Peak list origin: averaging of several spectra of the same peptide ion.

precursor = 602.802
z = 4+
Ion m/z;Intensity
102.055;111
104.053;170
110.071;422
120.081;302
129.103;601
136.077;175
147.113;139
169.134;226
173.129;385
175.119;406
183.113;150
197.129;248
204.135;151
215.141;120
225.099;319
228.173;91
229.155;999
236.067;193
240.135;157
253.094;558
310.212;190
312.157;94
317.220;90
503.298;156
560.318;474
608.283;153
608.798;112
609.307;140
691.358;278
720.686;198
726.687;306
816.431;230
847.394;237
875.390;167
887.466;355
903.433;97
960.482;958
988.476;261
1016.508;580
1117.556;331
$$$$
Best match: DHGSLVSLSNFSTVGSLM[+15.9949]GNLTR (confidence 0.60)
Ion assignments: 104.053 = M immonium | 110.071 = H immonium | 120.081 = F immonium | 175.119 = y1 | 225.099 = a2 | 253.094 = b2 | 503.298 = y4 | 560.318 = y5 | 609.307 = b6 | 691.358 = y13-NH3(2+) | 1117.556 = b22(2+)

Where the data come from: Species of origin: Escherichia coli. Spectra were acquired by HCD fragmentation.